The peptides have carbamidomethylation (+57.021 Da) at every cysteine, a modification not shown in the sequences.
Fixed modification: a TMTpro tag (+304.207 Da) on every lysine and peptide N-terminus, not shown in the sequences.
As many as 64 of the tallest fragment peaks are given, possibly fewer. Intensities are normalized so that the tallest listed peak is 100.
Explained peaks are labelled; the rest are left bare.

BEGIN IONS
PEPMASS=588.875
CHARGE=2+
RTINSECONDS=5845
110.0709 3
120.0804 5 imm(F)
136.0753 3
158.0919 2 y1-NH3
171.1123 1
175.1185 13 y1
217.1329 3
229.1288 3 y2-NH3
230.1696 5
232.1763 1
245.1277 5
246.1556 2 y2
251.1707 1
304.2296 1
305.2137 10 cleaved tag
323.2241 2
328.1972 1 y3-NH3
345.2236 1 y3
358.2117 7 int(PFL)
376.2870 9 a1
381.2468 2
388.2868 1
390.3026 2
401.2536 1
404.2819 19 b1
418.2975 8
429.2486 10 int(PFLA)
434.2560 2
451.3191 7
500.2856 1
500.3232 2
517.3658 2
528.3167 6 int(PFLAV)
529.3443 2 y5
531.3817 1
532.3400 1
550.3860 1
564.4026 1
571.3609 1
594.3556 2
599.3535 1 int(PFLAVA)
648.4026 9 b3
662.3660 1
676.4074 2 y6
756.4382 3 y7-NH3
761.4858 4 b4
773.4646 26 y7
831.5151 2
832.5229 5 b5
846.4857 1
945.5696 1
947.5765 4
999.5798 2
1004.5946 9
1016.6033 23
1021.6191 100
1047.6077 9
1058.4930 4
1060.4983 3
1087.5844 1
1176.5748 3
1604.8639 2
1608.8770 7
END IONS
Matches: {"VPFLAVAR": "99%"}
From protein: DNA ligase 1 (Lig1, P37913) | Neutral mass: 1175.735 Da | Order taken from the database: none

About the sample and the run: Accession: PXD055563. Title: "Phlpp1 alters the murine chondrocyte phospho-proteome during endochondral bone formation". Sample organism: Mus musculus. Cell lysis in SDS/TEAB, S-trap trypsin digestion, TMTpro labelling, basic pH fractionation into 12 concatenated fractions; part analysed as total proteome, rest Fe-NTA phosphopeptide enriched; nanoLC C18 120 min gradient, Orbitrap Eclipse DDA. Sample details: material: chondrocytes; extract: total protein (unenriched); fraction: 11. Proteins were proteolysed with trypsin.